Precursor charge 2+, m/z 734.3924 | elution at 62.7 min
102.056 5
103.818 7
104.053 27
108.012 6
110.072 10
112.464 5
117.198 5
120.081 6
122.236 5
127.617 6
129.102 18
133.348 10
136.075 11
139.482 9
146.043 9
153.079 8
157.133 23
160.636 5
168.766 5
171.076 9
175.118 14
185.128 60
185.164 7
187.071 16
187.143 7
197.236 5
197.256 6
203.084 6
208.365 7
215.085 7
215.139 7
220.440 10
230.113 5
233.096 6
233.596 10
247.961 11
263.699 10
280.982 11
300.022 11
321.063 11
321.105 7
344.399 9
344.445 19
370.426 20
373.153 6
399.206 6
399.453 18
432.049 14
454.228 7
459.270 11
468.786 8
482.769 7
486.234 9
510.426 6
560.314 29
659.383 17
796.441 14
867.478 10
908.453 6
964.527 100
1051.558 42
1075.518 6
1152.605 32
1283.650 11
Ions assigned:
ion	m/z
y1+ +R	175.118
y4+ +GIN	459.270
y5+ +T	560.314
y6+ +V	659.383
y7+ +H	796.441
y8+ +A	867.478
y9+ +P	964.527
y9++	482.769
y10+ +S	1051.558
y11+ +T	1152.605
y12+ +M	1283.650
b2+ +IA	185.128
b4-H2O+	399.206
b5-H2O+	486.234
a2+	157.133
int AM	203.084
int MT-H2O	215.085
int MT	233.096
M immonium	104.053
H immonium	110.072
Interpretation: IAMTSPAHVTGINR (99%)
Modifications: none; Error: +2.6 ppm; Bond coverage: 10 of 13; Protein: Primer terminal protein (3, P03681); Residues: 131-144; Observed mass: 1466.770 Da

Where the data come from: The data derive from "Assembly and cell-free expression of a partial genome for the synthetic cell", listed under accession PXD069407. The sample: material: cell-free expression reaction (PURE system); time: 16 h at 37 °C; extract: tryptic digest. For digestion, trypsin was used. Instrument for these spectra: Q Exactive.